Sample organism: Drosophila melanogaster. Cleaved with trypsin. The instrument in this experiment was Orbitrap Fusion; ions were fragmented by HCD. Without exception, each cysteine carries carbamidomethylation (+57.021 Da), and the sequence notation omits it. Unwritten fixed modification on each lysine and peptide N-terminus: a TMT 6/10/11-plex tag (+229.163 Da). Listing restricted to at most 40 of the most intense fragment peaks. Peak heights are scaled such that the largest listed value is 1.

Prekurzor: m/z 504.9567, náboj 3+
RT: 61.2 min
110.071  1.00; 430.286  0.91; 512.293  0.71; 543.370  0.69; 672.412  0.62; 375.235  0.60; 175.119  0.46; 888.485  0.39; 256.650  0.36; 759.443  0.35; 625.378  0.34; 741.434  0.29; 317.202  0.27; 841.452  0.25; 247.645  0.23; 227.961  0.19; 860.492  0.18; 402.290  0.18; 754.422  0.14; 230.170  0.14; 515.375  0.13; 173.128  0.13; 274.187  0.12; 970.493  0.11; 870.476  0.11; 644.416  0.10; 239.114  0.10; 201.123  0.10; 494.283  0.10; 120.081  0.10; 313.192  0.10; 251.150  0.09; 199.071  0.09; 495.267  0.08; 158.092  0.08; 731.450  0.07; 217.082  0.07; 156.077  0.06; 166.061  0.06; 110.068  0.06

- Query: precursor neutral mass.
  The neutral mass is 1511.848 Da, from (m/z − 1.00728) × 3.

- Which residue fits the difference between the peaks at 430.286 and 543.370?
  The residue matching the gap of 113.084 is leucine or isoleucine (L/I), residue mass 113.084.

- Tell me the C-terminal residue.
  R (arginine).

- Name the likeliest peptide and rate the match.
  SLLESELHTVR
Confidence: 0.99

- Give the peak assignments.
  175.12 y1 | 274.19 y2 | 375.24 y3 | 512.29 y4 | 256.65 y4(2+) | 625.38 y5 | 313.19 y5(2+) | 754.42 y6 | 841.45 y7 | 970.49 y8 | 317.20 b1 | 430.29 b2 | 543.37 b3 | 672.41 b4 | 759.44 b5 | 888.49 b6 | 158.09 y1-NH3 | 494.28 y4-H2O | 495.27 y4-NH3 | 247.65 y4-H2O(2+) | 741.43 b5-H2O | 870.48 b6-H2O | 402.29 a2 | 515.38 a3 | 644.42 a4 | 731.45 a5 | 860.49 a6 | 173.13 int TV-CO | 199.07 int ES-H2O | 201.12 int TV | 217.08 int ES | 239.11 int HT | 251.15 int LH | 110.07 immonium H | 230.17 intact tag

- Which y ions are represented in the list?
  y1, y2, y3, y4, y5, y6, y7 and y8.

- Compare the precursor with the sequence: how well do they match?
  The error is -1.8 ppm relative to the theoretical m/z of 504.9576.